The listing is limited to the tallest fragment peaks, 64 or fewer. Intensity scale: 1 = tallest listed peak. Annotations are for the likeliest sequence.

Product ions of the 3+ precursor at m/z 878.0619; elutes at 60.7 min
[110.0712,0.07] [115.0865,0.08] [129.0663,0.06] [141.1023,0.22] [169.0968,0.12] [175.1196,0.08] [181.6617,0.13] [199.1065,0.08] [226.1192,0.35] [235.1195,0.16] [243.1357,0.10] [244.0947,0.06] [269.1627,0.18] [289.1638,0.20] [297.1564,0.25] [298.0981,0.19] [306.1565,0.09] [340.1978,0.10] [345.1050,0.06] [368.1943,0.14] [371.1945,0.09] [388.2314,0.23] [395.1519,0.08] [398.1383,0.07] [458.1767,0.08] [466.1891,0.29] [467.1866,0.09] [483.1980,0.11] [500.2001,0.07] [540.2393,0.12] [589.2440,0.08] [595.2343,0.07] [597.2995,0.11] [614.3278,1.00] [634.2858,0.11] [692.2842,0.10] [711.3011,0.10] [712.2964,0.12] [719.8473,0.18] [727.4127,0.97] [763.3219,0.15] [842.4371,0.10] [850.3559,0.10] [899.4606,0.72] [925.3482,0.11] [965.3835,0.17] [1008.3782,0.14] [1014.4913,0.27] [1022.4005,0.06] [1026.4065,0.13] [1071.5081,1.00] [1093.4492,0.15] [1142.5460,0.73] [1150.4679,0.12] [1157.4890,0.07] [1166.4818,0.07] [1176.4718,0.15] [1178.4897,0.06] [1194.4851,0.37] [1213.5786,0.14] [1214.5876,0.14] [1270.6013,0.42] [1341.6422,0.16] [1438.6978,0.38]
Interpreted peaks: 175.1196 y1 +R, 289.1638 y3 +GG, 388.2314 y4 +V, 614.3278 y6 +PE, 727.4127 y7 +L, 842.4371 y8 +D, 899.4606 y9 +G, 1014.4913 y10 +D, 1071.5081 y11 +G, 1142.5460 y12 +A, 1213.5786 y13 +A, 1270.6013 y14 +G, 1341.6422 y15 +A, 1438.6978 y16 +P, 719.8473 y16++, 169.0968 b2 +AP, 306.1565 b3 +H, 466.1891 b4 +C[Carbamidomethyl], 634.2858 b6 +PA, 763.3219 b7 +E, 850.3559 b8 +S, 965.3835 b9 +D, 483.1980 b9++, 1093.4492 b10 +Q, 1194.4851 b11 +T, 597.2995 y6-NH3, 1176.4718 b11-H2O, 141.1023 a2, 129.0663 int(AG), 199.1065 int(TP), 226.1192 int(PAG), 235.1195 int(PH), 244.0947 int(DQ), 297.1564 int(PAGA), 298.0981 int(HC[Carbamidomethyl]), 345.1050 int(GDGD), 368.1943 int(PAGAA), 395.1519 int(PHC[Carbamidomethyl]), 500.2001 int(PAESD), 692.2842 int(PHC[Carbamidomethyl]PAE), 110.0712 imm H, 1214.5876 y13 M+1
Suggested sequence: APHC[Carbamidomethyl]PAESDQTPAGAAGDGDLPEVGGR (confidence 0.99)
Modifications: carbamidomethylation on C4
Formula: C107H166N34O42S
Theoretical neutral mass: 2631.1620 Da
Bond coverage: 22 of 26
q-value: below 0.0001
Order not fixed by the main ion series: A1-P2, P5-A6, P22-E23

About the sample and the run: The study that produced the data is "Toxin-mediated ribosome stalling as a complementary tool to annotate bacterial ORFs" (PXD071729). The sample under study is from Mycobacterium tuberculosis H37Rv. Cultures induced with anhydrotetracycline 36 h, labelled with azidohomoalanine 12 h; newly synthesized proteins captured on alkyne click-chemistry resin, on-column trypsin digestion; label-free LC-MS/MS on Orbitrap Eclipse. Digestion enzyme: trypsin. Analysis was carried out on Orbitrap Eclipse.